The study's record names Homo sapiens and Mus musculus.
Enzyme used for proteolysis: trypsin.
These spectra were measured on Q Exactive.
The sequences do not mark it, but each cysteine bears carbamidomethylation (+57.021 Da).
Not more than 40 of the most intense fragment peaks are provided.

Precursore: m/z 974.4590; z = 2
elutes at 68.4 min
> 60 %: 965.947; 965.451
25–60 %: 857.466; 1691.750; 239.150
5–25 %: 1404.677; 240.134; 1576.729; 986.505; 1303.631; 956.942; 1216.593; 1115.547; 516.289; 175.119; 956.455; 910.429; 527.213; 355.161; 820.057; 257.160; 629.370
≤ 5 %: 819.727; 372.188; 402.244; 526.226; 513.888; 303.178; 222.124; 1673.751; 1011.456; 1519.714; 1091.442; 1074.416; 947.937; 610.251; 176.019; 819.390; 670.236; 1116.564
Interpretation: QKN[Deamidated]GDTSTEEPMLNVQR
Match confidence: near certain
Alternative assignments: none
Monoisotopic mass: 1946.9004 Da; Precursor mass error: +1.6 ppm; Bond coverage: 15 of 16; Protein: Small ribosomal subunit protein mS34 (MRPS34, P82930); Position in protein: 179-195; Organism: Homo sapiens
Identified fragments: 175.119 [y1]; 303.178 [y2]; 402.244 [y3]; 516.289 [y4]; 629.370 [y5]; 857.466 [y7]; 986.505 [y8]; 1115.547 [y9]; 1216.593 [y10]; 1303.631 [y11]; 1404.677 [y12]; 1519.714 [y13]; 1576.729 [y14]; 1691.750 [y15]; 910.429 [y16^2]; 257.160 [b2]; 372.188 [b3]; 1091.442 [b10]; 1673.751 [y15-H2O]; 239.150 [b2-H2O]; 240.134 [b2-NH3]; 355.161 [b3-NH3]; 526.226 [b5-H2O]; 527.213 [b5-NH3]; 1074.416 [b10-NH3]; 965.451 [p-H2O^2]; 965.947 [p-NH3^2]